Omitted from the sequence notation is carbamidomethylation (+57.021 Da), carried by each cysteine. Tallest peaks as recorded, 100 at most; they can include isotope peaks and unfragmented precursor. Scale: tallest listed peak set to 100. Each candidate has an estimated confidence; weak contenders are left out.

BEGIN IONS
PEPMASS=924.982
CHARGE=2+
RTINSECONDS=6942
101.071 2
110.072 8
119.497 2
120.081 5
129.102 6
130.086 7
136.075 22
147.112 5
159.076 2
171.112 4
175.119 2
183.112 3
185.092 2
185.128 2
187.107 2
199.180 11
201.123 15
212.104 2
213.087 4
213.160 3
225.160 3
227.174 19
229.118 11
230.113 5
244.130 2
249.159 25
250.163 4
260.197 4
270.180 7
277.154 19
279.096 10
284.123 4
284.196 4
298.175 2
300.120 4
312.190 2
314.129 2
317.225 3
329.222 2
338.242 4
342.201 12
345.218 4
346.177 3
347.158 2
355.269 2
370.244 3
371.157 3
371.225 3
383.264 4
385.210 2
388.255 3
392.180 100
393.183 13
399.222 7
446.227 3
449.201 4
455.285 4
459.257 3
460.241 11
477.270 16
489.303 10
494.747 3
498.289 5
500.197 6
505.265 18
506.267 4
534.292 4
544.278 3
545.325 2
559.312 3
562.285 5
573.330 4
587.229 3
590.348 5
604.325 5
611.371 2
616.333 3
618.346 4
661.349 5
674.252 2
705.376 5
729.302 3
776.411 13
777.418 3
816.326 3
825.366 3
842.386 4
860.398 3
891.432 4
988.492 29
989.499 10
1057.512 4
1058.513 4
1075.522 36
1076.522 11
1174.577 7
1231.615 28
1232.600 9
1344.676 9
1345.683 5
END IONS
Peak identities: no assignments
Candidates: unassigned
Neutral mass: 1847.949 Da

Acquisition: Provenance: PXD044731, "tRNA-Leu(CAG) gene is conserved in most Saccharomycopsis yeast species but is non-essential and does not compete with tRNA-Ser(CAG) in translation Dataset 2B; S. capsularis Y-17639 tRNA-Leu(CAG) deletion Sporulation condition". The sample comes from Saccharomycopsis capsularis. The sample: strain: NRRL Y-17639; genotype: tRNA-Leu(CAG) deletion; material: cells; treatment: sporulation condition; medium: YM agar; time: 24 days at 25 °C. Peptides were generated by digestion with trypsin. Peptides were fragmented with HCD and the spectra were recorded on Q Exactive.